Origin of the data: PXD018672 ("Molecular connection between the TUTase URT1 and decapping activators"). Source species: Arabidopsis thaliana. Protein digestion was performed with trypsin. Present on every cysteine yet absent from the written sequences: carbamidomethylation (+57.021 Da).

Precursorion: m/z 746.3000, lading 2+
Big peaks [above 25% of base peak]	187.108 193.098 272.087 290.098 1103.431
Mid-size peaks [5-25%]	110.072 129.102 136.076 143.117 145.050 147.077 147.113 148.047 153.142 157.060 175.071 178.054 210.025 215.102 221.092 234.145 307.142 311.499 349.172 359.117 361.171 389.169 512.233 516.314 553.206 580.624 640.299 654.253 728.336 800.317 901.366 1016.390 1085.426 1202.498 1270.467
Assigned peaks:
147.113: y1
234.145: y2
349.172: y3
512.233: y4
640.299: y5
800.317: y6
901.366: y7
1016.390: y8
1103.431: y9
1202.498: y10
175.071: b2
290.098: b3
389.169: b4
129.102: y1-18
1085.426: y9-18
157.060: b2-18
272.087: b3-18
147.077: a2
361.171: a4
187.108: int(VS)
215.102: int(DV)
553.206: int(TCQY)
136.076: imm(Y)
Peptide: SSDVSDTCQYDSK - 99%
Modified residues: only the fixed ones
Calculated monoisotopic mass: 1490.5831 Da
Intensity explained: 75%
Bonds covered: 11 of 12
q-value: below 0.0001